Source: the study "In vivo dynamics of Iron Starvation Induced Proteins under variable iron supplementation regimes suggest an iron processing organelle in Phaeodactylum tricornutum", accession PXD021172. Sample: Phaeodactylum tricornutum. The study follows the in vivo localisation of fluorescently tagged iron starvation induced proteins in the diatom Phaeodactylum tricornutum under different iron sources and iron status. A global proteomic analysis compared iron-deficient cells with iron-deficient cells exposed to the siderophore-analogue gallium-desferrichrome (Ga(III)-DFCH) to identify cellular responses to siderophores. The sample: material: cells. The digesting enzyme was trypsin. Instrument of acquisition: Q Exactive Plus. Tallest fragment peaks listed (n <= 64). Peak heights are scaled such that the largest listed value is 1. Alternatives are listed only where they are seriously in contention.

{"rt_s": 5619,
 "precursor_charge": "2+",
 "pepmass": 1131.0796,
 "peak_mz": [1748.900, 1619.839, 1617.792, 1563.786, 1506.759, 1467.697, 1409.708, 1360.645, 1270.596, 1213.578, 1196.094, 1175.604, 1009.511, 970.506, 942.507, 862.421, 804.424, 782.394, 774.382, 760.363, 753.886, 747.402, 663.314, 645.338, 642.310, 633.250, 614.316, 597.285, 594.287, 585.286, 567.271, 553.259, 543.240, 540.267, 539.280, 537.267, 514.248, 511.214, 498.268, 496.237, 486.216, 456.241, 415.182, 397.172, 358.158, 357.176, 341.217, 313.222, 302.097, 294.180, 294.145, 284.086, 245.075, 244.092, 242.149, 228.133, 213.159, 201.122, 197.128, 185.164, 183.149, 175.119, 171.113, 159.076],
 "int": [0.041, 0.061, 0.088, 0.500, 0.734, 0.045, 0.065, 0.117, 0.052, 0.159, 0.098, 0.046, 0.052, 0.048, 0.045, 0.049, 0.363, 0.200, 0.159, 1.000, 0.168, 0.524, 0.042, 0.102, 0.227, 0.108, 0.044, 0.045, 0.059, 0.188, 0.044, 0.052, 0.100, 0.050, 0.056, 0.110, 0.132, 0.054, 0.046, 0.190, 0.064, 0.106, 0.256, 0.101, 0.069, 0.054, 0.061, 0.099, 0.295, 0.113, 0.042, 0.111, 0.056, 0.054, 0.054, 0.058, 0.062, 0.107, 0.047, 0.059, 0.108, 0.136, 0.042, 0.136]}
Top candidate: [Carbamidomethyl]-EDLVGAIPPVGFFDPLGFADK (0.30); else ED[Carbamidomethyl]LVGAIPPVGFFDPLGFADK (0.25); else E[Carbamidomethyl]DLVGAIPPVGFFDPLGFADK (0.20); else something unlisted (0.25)
Observed mass: 2260.145 Da
Fragment matches, assuming the first:
m/z 537.27: y5
m/z 747.40: y7
m/z 862.42: y8
m/z 1009.51: y9
m/z 1213.58: y11
m/z 1409.71: y13
m/z 1506.76: y14
m/z 753.89: y14 2+
m/z 1619.84: y15
m/z 302.10: b2
m/z 415.18: b3
m/z 514.25: b4
m/z 642.31: b6
m/z 284.09: b2-H2O
m/z 397.17: b3-H2O
m/z 496.24: b4-H2O
m/z 553.26: b5-H2O
m/z 159.08: a1
m/z 614.32: a6
m/z 171.11: internal-LG
m/z 185.16: internal-LV-CO
m/z 197.13: internal-PV
m/z 213.16: internal-LV
m/z 228.13: internal-VGA
m/z 242.15: internal-GAI
m/z 294.18: internal-PPV
m/z 341.22: internal-LVGA
m/z 498.27: internal-PPVGF
m/z 645.34: internal-PPVGFF
m/z 663.31: internal-PVGFFD